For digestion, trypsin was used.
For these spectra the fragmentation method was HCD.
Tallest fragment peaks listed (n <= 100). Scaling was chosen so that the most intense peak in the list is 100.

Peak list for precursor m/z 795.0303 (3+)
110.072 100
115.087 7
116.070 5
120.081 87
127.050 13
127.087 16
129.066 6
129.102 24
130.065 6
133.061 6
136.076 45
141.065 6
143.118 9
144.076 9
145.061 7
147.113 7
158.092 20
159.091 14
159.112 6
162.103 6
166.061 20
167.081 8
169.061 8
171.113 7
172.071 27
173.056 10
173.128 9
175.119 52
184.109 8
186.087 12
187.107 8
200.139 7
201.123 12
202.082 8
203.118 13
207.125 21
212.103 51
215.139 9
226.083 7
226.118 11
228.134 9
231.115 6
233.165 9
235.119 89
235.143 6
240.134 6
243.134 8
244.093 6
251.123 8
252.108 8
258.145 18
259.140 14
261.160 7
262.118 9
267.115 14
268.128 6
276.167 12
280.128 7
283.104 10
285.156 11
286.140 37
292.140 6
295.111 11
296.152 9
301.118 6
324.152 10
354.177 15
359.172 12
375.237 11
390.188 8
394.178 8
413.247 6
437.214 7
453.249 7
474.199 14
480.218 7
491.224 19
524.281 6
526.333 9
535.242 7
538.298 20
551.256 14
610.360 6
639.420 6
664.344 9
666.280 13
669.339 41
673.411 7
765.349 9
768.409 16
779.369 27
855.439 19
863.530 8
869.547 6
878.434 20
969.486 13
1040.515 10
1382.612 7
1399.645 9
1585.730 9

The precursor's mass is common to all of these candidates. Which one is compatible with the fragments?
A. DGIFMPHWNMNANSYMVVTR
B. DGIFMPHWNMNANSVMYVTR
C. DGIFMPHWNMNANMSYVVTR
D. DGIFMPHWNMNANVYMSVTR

Candidate B, DGIFMPHWNMNANSVMYVTR. Number of matched b and y ions: 11 for A, 13 for B, 10 for C and 10 for D.

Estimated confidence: 0.99
Annotated peaks:
y1: 175.12
y2: 276.17
y3: 375.24
y4: 538.30
y5: 669.34
y6: 768.41
y7: 855.44
y8: 969.49
y9: 1040.52
y12: 1399.65
y13: 1585.73
b2: 173.06
b3: 286.14
y1-NH3: 158.09
y2-NH3: 259.14
y12-NH3: 1382.61
b3-H2O: 268.13
a2: 145.06
a3: 258.15
int. VMY: 394.18
int. PHWN: 535.24
int. PHWNM: 666.28
immonium H: 110.07
immonium F: 120.08
immonium Y: 136.08
immonium W: 159.09